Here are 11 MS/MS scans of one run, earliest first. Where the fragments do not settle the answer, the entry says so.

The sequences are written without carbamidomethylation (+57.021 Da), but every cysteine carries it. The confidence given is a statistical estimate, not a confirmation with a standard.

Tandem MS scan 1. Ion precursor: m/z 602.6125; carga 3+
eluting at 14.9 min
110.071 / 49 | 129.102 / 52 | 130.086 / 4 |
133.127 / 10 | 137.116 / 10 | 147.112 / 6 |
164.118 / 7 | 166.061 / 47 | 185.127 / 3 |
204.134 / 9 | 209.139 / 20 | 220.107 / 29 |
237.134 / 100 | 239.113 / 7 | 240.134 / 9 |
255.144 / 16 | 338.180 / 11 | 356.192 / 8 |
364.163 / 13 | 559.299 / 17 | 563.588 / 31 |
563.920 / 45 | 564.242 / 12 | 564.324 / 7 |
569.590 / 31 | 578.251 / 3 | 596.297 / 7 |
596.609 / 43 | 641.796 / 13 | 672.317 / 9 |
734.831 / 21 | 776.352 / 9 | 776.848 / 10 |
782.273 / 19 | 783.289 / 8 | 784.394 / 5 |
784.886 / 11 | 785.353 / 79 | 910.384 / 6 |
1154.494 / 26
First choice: VHTGEKPFKCEECGK (70%); else VHTGEKPFKCEQ(deam)CGK (20%)
The evidence is split between these peptides.
What each peak is, taking the likeliest candidate: 110.07 is imm. H, 129.10 is y1-H2O, 130.09 is y1-NH3, 147.11 is y1, 204.13 is y2, 209.14 is a2, 237.13 is b2, 239.11 is int(HT), 338.18 is b3, 364.16 is y3, 569.59 is y14^3, 596.61 is precursor-H2O^3, 641.80 is y10^2, 734.83 is y12^2, 776.35 is y13-H2O^2, 776.85 is y13-NH3^2, 782.27 is y6, 785.35 is y13^2, 1154.49 is y9

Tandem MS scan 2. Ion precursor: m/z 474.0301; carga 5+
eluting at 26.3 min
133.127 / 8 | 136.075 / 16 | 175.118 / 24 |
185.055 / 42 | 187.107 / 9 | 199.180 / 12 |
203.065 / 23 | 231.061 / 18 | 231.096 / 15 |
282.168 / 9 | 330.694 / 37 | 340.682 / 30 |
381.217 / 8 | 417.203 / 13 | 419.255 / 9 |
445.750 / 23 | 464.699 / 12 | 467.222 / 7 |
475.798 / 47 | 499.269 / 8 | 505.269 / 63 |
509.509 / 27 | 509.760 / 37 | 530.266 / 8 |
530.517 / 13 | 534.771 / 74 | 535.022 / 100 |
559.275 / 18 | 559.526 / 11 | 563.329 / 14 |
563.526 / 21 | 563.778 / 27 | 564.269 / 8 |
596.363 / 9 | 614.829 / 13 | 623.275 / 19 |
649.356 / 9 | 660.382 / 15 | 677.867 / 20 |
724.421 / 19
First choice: DDTSRYDERPGPSPLPHRDR (90%)
What each peak is: 136.08 is imm. Y, 175.12 is y1, 203.07 is a2, 231.06 is b2, 340.68 is y5^2, 445.75 is y7^2, 505.27 is y13^3, 614.83 is y11^2

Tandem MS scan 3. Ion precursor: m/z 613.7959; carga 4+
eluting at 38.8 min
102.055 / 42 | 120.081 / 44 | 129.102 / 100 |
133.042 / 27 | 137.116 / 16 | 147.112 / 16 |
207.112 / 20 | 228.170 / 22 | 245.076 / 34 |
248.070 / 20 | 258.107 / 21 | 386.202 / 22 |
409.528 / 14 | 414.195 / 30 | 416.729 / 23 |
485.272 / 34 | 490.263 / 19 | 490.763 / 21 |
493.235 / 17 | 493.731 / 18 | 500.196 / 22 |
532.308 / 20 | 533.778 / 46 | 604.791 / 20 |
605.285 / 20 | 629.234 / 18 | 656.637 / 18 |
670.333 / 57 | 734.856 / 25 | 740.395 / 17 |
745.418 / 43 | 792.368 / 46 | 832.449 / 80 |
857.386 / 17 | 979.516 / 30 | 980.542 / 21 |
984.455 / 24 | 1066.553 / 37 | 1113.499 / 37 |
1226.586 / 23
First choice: VKQEPGTEDEICSFSGGVKQEK (99%)
What each peak is: 102.06 is imm. E, 120.08 is imm. F, 129.10 is y1-H2O, 133.04 is imm. C(cam), 147.11 is y1, 228.17 is b2, 245.08 is int(ED), 248.07 is int(CS), 258.11 is int(QE), 386.20 is y3-H2O, 409.53 is y11^3, 416.73 is y8^2, 485.27 is b4, 490.26 is y9^2, 490.76 is y9^2 iso1, 500.20 is int(PGTED), 532.31 is y4, 533.78 is y10^2, 604.79 is b11-H2O^2, 605.29 is y16^3, 656.64 is y18^3, 670.33 is y12^2, 734.86 is y13^2, 740.40 is b7, 745.42 is y7, 792.37 is y14^2, 832.45 is y8, 979.52 is y9, 984.46 is b9, 1066.55 is y10, 1113.50 is b10, 1226.59 is b11

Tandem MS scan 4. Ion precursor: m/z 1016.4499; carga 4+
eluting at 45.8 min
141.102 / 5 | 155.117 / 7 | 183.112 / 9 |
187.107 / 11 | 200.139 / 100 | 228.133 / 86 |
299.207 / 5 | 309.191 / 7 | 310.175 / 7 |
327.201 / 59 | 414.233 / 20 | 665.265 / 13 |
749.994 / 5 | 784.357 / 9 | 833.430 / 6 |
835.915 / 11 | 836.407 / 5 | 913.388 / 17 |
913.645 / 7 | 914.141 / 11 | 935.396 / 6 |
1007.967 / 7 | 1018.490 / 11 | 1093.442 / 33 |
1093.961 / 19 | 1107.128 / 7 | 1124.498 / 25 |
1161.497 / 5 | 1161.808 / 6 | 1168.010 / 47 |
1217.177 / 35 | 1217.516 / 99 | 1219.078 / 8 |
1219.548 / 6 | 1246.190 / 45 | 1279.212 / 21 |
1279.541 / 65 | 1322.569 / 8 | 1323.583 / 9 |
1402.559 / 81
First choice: NLVSPAYCTQESREEIPGGEARTDPPDGQQDSECNR (60%); else none of these (40%)
What each peak is: 187.11 is int(VS), 200.14 is a2, 228.13 is b2, 299.21 is a3, 309.19 is b3-H2O, 310.18 is b3-NH3, 327.20 is b3, 414.23 is b4, 665.27 is y5, 1007.97 is b18-NH3^2, 1217.18 is y32^3, 1217.52 is y32^3 iso1, 1246.19 is y33^3, 1279.21 is y34^3, 1279.54 is y34^3 iso1, 1402.56 is y12

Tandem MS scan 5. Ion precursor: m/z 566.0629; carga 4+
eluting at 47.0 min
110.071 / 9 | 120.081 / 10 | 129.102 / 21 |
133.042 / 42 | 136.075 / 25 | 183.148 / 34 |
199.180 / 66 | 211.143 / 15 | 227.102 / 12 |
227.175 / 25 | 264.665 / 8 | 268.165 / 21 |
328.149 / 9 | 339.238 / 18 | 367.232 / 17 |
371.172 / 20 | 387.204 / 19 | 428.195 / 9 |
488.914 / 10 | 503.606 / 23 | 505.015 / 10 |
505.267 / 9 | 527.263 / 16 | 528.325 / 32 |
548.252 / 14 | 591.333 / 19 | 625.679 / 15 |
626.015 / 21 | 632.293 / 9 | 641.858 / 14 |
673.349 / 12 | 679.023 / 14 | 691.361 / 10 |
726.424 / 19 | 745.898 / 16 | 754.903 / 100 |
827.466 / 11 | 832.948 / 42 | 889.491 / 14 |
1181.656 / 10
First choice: IICPIGVPETPKETPTPQRK (99%)
What each peak is: 129.10 is y1-H2O, 133.04 is imm. C(cam), 183.15 is int(PI-CO), 199.18 is a2, 211.14 is int(PI), 227.10 is int(PE), 227.18 is b2, 264.67 is y4^2, 268.17 is int(PIG), 328.15 is int(PET), 367.23 is int(PIGV), 371.17 is int(ICP), 387.20 is b3, 428.20 is int(CPIG), 503.61 is y13^3, 528.33 is y4, 591.33 is y10^2, 625.68 is y17^3, 626.02 is y17^3 iso1, 641.86 is y11^2, 679.02 is y18^3, 726.42 is y6, 745.90 is y13-H2O^2, 754.90 is y13^2, 827.47 is y7, 832.95 is y15^2, 889.49 is y16^2, 1181.66 is y10

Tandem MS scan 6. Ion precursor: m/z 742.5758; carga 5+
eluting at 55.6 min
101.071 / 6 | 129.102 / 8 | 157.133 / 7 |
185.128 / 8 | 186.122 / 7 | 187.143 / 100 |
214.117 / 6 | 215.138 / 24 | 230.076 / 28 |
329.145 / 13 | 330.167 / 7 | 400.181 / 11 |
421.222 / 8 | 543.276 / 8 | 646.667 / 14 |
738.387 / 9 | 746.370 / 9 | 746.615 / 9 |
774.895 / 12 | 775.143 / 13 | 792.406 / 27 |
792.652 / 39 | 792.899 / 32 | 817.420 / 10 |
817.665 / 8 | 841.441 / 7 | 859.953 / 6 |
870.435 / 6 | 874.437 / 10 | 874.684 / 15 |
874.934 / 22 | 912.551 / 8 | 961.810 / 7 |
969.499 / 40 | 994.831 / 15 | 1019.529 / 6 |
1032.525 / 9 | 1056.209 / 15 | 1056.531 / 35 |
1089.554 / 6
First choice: TLDNVAIVEEEKMEAVPDVERKEDKPEGQSPVK (90%)
What each peak is: 101.07 is imm. Q, 129.10 is y1-H2O, 157.13 is int(AI-CO), 185.13 is int(AI), 186.12 is int(NV-CO), 187.14 is a2, 214.12 is int(NV), 215.14 is b2, 230.08 is int(DN), 329.15 is int(DNV), 330.17 is b3, 400.18 is int(DNVA), 421.22 is y8^2, 543.28 is b5, 646.67 is y17^3, 746.37 is y20^3, 841.44 is y8, 961.81 is y25^3, 969.50 is y17^2, 994.83 is y26^3, 1032.53 is y27^3, 1056.21 is y28^3

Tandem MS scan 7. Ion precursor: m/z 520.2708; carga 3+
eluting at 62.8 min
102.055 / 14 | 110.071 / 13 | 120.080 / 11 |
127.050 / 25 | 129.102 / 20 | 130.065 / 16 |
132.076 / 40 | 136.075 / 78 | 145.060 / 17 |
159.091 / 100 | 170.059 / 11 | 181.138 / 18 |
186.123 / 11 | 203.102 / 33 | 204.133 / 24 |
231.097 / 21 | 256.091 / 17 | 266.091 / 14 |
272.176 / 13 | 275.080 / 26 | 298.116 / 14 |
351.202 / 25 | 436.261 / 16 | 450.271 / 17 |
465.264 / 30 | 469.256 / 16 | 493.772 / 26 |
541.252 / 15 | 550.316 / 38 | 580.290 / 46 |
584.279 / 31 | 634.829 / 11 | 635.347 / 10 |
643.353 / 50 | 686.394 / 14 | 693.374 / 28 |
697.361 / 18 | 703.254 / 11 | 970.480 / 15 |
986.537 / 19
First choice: (carb)-TEWLDGKHVVFGK (99%)
What each peak is: 102.06 is imm. E, 110.07 is imm. H, 120.08 is imm. F, 129.10 is y1-H2O, 145.06 is b1, 159.09 is imm. W, 186.12 is y2-H2O, 204.13 is y2, 256.09 is b2-H2O, 351.20 is y3, 436.26 is y8^2, 450.27 is y4, 493.77 is y9^2, 550.32 is y10^2, 643.35 is y11^2, 686.39 is y6, 986.54 is y9

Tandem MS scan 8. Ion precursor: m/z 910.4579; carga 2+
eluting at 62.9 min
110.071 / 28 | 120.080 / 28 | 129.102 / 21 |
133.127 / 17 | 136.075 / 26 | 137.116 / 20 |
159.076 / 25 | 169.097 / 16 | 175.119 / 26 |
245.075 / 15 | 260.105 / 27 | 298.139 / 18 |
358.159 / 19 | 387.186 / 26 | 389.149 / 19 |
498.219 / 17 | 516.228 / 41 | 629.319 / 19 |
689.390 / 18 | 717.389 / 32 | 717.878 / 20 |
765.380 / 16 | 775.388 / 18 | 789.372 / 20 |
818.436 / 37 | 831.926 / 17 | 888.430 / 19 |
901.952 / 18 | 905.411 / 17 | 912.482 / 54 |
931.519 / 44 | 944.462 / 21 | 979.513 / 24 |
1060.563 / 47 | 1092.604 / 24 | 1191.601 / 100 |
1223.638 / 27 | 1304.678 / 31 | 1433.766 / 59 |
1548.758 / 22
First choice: SALDEIMEIEEEKKR (99%)
What each peak is: 159.08 is b2, 175.12 is y1, 245.08 is int(DE), 358.16 is int(LDE), 387.19 is b4, 498.22 is b5-H2O, 516.23 is b5, 629.32 is b6, 689.39 is y5, 818.44 is y6, 901.95 is precursor-NH3^2, 931.52 is y7, 1060.56 is y8, 1191.60 is y9, 1304.68 is y10, 1548.76 is y12

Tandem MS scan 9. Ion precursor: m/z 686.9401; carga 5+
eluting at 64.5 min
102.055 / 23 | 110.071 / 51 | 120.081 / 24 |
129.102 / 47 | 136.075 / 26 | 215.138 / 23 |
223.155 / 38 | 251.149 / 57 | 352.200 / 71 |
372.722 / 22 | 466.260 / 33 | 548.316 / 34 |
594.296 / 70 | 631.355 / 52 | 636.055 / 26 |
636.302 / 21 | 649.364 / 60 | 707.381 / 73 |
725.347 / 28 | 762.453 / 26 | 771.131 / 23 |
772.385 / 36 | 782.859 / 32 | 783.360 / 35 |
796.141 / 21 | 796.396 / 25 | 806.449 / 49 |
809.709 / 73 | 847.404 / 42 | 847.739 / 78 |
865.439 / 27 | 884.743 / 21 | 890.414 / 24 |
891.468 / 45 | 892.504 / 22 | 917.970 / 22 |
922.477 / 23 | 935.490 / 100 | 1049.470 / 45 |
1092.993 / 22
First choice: HLTPVTLELGGKSPCYIDKDCDLDIVCRR (90%)
What each peak is: 102.06 is imm. E, 110.07 is imm. H, 136.08 is imm. Y, 215.14 is int(LT), 223.16 is a2, 251.15 is b2, 352.20 is b3, 372.72 is b7-H2O^2, 466.26 is y7^2, 548.32 is b5, 631.36 is b6-H2O, 649.36 is b6, 707.38 is b14-NH3^2, 725.35 is y11^2, 762.45 is b7, 782.86 is y12^2, 783.36 is y12^2 iso1, 809.71 is y20^3, 847.40 is y21^3, 847.74 is y21^3 iso1, 890.41 is y22^3, 1049.47 is y16^2, 1092.99 is y17^2

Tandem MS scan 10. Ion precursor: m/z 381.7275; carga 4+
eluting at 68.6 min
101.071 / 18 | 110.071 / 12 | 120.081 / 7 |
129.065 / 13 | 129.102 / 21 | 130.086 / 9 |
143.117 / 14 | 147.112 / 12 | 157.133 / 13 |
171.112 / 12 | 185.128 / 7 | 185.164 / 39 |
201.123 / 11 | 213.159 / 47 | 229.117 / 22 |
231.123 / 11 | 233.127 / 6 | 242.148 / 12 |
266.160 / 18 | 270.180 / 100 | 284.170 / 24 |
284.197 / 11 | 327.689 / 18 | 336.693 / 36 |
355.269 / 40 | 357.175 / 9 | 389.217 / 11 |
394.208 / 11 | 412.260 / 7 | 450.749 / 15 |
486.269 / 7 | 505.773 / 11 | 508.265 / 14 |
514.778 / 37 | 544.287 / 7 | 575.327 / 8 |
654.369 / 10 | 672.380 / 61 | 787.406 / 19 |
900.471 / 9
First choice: VLGLLGALDPYKHK (99%)
What each peak is: 101.07 is int(GA-CO), 110.07 is imm. H, 129.07 is int(GA), 129.10 is y1-H2O, 130.09 is y1-NH3, 143.12 is int(LG-CO), 147.11 is y1, 157.13 is int(AL-CO), 171.11 is int(LG), 185.13 is int(AL), 185.16 is a2, 201.12 is int(LD-CO), 213.16 is b2, 229.12 is int(LD), 242.15 is int(LGA), 266.16 is y2-H2O, 270.18 is b3, 284.17 is y2, 284.20 is int(LGL), 336.69 is y5^2, 357.18 is int(GALD), 389.22 is int(PYK), 394.21 is y6^2, 450.75 is y7^2, 486.27 is y8^2, 505.77 is y9-H2O^2, 514.78 is y9^2, 575.33 is y4, 672.38 is y5, 787.41 is y6

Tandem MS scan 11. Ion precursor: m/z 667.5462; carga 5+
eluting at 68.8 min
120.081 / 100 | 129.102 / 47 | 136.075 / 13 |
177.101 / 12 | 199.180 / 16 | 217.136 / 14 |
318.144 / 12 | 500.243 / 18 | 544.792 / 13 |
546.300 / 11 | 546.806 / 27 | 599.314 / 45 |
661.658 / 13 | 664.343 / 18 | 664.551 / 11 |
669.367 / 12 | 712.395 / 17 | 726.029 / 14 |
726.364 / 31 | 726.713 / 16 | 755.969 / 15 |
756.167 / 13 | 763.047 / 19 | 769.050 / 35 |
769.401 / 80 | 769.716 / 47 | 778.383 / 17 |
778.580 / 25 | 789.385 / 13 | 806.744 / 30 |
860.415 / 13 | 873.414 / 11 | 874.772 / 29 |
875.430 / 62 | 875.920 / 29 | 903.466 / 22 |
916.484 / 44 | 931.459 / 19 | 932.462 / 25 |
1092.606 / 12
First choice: KQQDVLGFLEANKIGFEEKDIAANEENRK (90%)
What each peak is: 120.08 is b2-H2O^2, 129.10 is y1-H2O, 500.24 is b4, 546.30 is y4, 599.31 is b5, 664.34 is y17^3, 712.40 is b6, 726.03 is y19^3, 726.36 is y19^3 iso1, 769.05 is y20^3, 789.39 is y6, 806.74 is y21^3, 860.42 is y7, 874.77 is y23^3, 875.43 is y15^2, 916.48 is b8, 931.46 is y8

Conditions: The biological source of the sample is Homo sapiens. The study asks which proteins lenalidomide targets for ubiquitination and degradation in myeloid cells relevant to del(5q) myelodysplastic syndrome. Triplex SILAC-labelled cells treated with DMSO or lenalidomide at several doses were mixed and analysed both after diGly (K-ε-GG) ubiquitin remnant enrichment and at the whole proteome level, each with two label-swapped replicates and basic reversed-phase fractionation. Conditions of this sample: extract: whole proteome; method: triplex SILAC (light/medium/heavy), basic reversed-phase fractionation, Q Exactive; silac mix: light lenalidomide 1 uM, medium lenalidomide 10 uM, heavy DMSO; fraction: 13. Digestion of the proteins employed trypsin. Which fragmentation method? HCD.